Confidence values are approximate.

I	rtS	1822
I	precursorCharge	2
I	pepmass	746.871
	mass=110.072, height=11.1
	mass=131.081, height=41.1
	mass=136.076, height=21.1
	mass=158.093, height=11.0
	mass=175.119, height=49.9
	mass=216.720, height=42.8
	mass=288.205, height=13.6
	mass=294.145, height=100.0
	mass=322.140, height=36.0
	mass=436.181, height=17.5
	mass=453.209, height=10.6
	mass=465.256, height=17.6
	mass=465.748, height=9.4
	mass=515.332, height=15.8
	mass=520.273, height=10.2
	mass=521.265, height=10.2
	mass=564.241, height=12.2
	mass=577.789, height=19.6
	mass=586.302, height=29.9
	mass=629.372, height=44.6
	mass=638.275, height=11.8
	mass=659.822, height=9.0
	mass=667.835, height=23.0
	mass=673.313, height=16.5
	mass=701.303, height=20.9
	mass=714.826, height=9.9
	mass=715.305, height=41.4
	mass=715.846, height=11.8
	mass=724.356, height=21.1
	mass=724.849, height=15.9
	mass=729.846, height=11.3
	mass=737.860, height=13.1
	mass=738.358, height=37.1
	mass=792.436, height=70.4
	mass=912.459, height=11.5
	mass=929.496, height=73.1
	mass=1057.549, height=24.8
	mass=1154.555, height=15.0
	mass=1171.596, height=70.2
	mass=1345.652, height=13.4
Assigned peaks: 110.07: imm. H, 131.08: a1, 136.08: imm. Y, 158.09: y1-NH3, 175.12: y1, 288.21: y2, 294.15: a2, 322.14: b2, 436.18: b3, 465.26: y7^2+, 515.33: y4, 564.24: b4, 577.79: y9-NH3^2+, 586.30: y9^2+, 629.37: y5, 659.82: b10^2+, 667.84: y10^2+, 701.30: b5, 737.86: precursor-H2O^2+, 738.36: precursor-NH3^2+, 792.44: y6, 912.46: y7-NH3, 929.50: y7, 1057.55: y8, 1154.56: y9-NH3, 1171.60: y9
Potential peptides: {"(cam)-TYNQHYNNLLR": "85%", "anything else": "15%"}
Calculated mass: 1491.7219 Da
Matched intensity: 77%
Source protein: Stimulator of interferon genes protein (STING1, Q86WV6)
Protein positions: 181-191
Protein's organism: Homo sapiens
Measured neutral mass: 1491.727 Da
Residues whose order the peaks leave open: N8-L9

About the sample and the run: The sample comes from Homo sapiens. Protein cleavage by trypsin. Data were collected with HCD fragmentation on Q Exactive.